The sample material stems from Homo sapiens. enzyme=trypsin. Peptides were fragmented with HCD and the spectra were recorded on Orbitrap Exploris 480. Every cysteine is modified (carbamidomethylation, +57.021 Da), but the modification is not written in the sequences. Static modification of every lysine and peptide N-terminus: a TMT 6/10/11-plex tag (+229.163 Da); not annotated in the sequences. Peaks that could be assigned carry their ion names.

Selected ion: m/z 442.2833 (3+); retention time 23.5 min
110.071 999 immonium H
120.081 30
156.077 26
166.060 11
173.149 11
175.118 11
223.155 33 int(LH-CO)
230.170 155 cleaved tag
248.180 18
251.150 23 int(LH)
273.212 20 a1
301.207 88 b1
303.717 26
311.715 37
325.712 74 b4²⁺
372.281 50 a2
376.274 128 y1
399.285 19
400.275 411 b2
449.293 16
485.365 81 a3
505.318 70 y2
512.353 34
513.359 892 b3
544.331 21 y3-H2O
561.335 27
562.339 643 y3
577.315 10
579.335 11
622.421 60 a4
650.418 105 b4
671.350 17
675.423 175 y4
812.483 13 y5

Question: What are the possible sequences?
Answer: AVLHIGEK
Confidence in the match: firm
Lower-ranked matches: none in contention